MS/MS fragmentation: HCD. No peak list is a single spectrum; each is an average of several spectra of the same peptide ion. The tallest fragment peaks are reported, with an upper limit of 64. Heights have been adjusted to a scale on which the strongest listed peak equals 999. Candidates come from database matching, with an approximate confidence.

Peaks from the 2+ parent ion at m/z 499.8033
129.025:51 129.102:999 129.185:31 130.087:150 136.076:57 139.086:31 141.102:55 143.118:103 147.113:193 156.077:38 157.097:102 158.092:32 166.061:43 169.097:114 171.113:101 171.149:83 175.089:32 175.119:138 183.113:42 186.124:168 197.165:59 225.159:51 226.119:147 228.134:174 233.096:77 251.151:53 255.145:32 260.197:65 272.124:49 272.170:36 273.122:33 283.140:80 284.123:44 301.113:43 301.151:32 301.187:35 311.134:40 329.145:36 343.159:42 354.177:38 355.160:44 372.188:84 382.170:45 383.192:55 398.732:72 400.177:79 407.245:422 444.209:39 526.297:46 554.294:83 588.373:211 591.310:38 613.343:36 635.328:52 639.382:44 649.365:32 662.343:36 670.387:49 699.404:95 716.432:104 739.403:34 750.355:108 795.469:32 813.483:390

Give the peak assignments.
147.113,y1
260.197,y2
588.373,y6
716.432,y7
813.483,y8
407.245,y8^2+
186.124,b2
739.403,b8
129.102,y1-H2O
130.087,y1-NH3
699.404,y7-NH3
795.469,y8-H2O
398.732,y8-NH3^2+
169.097,b2-NH3
226.119,b5-NH3^2+
283.140,int(PQG)
554.294,int(PQGTGL)

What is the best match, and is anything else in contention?
GKPQGTGLLK
Posterior probability: 99%

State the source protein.
tRNA pseudouridine synthase D (truD, Q57261), residues 12 to 21.

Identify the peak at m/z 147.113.
You are looking at y1 at m/z 147.113, which corresponds to the last residue (K), charge 1+.

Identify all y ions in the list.
y1, y2, y6, y7 and y8.